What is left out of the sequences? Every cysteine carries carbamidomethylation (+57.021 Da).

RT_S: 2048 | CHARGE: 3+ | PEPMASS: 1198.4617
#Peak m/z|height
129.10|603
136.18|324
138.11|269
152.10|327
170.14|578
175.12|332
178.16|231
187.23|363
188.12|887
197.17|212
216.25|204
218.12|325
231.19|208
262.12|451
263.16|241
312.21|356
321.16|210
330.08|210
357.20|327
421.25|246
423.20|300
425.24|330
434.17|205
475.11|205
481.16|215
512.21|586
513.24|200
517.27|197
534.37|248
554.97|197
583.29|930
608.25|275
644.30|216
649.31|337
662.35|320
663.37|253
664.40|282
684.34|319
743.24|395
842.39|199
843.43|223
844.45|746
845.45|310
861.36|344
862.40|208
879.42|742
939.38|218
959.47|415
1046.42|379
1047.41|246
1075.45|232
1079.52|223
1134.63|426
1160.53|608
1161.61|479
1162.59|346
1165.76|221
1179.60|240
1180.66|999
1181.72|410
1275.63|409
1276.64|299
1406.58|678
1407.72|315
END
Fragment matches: 175.12 y1 +R | 262.12 y2 +S | 425.24 y3 +Y | 512.21 y4 +S | 583.29 y5 +A | 684.34 y6 +T | 844.45 y7 +C | 959.47 y8 +D | 1046.42 y9 +S | 1160.53 y10 +N | 1275.63 y11 +D | 1406.58 y12 +M | 216.25 b2 +SK | 534.37 b5 +CSA | 649.31 b6 +D | 879.42 b8 +ET | 1075.45 b10 +PV | 517.27 b5-17 | 861.36 b8-18 | 188.12 a2 | 136.18 imm. Y | 513.24 y4 isotope | 845.45 y7 isotope | 1047.41 y9 isotope | 1161.61 y10 isotope | 1276.64 y11 isotope | 1407.72 y12 isotope
Candidate peptides:
* SKCSADETPVCCCM[Oxidation]DVGTIMDNSDCTASYSR (strong)
* SKCSADETPVCCCMDVGTIM[Oxidation]DNSDCTASYSR (very weak)
Chemical formula: C137H221N41O58S7
Error: -0.5 ppm
Cleavages seen: 17 of 30
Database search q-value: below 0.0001
Residues whose order the peaks leave open: S1-K2, C3-A5, E7-T8, P9-V10, C11-I19

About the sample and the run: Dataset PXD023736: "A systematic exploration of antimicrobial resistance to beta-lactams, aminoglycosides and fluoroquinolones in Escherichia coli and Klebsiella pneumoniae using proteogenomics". This sample is of Escherichia coli origin. Sample details: material: cell pellet; medium: Mueller-Hinton II broth; time: overnight culture. Enzyme used for proteolysis: trypsin. Acquisition details: instrument Orbitrap Fusion Lumos, fragmentation HCD. Low-resolution MS/MS; allow 0.5 m/z on fragment masses.